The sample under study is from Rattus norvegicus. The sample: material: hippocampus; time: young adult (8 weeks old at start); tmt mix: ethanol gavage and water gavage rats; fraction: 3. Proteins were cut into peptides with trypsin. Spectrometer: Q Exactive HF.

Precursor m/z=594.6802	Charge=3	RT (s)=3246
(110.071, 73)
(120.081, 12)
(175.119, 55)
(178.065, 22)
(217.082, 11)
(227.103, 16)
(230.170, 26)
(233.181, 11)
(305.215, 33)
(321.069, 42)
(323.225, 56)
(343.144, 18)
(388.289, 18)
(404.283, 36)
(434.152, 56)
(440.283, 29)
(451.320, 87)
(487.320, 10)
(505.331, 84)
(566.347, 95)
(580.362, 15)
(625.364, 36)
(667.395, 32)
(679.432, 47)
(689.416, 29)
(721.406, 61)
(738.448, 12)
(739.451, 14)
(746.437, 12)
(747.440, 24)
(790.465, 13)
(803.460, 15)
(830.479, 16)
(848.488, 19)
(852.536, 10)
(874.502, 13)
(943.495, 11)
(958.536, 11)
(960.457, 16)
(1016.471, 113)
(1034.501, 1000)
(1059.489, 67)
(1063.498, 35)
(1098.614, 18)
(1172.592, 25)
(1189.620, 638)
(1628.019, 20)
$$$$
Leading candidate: [TMTpro]-VTPSGTQQIDK[TMTpro]
Confidence in the match: 90%
Mods: a TMTpro tag on the N-terminus and a TMTpro tag on K11; Formula: C65[13C]14H134N16[15N]4O25; Calculated monoisotopic mass: 1781.0180 Da; Explained intensity: 14%; Protein: SCY1-like protein 2 (Scyl2, A0A0G2JVC2); Taxon: Rattus norvegicus; Observed mass: 1781.019 Da; Order not shown by the fragments: P3-S4, T6-Q8
Peak assignments: y(2) 566.347, y(1) 451.320, b(2) 505.331, y(3) 679.432, b(1) 404.283, tag ion 305.215, b(4) 689.416, y(4)-NH3 790.465, b(5) 746.437, b(2)-H2O 487.320